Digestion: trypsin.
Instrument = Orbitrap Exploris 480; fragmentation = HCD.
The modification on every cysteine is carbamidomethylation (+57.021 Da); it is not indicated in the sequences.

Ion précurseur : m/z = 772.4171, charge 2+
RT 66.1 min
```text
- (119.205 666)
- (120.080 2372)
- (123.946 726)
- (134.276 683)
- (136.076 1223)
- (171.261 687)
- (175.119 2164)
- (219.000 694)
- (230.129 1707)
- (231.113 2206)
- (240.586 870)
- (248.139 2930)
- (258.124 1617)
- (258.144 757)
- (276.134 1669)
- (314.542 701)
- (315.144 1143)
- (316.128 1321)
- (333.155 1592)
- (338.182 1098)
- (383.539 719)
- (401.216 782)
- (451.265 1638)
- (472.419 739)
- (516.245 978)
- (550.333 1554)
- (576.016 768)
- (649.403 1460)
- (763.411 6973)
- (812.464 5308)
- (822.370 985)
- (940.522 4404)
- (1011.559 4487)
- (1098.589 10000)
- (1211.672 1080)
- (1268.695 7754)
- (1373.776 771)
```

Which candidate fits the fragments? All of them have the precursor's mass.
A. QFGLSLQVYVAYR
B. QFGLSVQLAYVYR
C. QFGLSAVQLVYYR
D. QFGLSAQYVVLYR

(D)

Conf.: very strong, 99%
Fragment assignments: 120.080: imm. F | 136.076: imm. Y | 175.119: y1 | 248.139: a2 | 258.124: b2-18 | 258.144: int. GLS | 276.134: b2 | 315.144: b3-18 | 316.128: b3-17 | 333.155: b3 | 338.182: y2 | 451.265: y3 | 516.245: b5-17 | 550.333: y4 | 649.403: y5 | 763.411: prec-18^2 | 812.464: y6 | 940.522: y7 | 1011.559: y8 | 1098.589: y9 | 1211.672: y10 | 1268.695: y11